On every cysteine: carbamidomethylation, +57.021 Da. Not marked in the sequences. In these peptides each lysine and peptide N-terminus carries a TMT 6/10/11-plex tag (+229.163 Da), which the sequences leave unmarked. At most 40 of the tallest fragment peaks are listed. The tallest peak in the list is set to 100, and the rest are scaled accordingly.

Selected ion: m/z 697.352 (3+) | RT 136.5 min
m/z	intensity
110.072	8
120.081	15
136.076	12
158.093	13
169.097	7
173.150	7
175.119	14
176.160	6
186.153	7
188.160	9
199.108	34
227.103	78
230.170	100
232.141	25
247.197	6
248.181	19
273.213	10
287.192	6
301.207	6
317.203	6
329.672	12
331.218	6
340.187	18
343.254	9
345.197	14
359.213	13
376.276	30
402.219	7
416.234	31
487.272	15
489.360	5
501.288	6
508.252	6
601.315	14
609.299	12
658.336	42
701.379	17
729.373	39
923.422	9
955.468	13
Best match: EGANGAPELVNAETFEGR
Assignment confidence: 99%
Modifications: only the fixed ones; Chemical formula: C86[13C]4H141N24[15N]O32; Calculated monoisotopic mass: 2089.0279 Da; Share of listed intensity explained: 57%; Bonds covered: 12 of 17; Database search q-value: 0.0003; Protein: 2-isopropylmalate synthase (EHUX00137_LOCUS31974, A0A7S3T5N4); Taxon: Emiliania huxleyi; Measured neutral mass: 2089.034 Da; Order not shown by the fragments: P7-E8, L9-V10, N11-E13, F15-E16
Peak identities:
230.170,tag ion
658.336,b5
729.373,b6
416.234,b2
232.141,y2
340.187,int(PEL)
701.379,a6
120.081,immonium F
487.272,b3
175.119,y1
601.315,b4
359.213,b1
955.468,b8
158.093,y1-NH3
609.299,y5
923.422,y8
508.252,y4
331.218,a1

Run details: Sample from Emiliania huxleyi. The digest was prepared with trypsin. Measured on Q Exactive HF (HCD).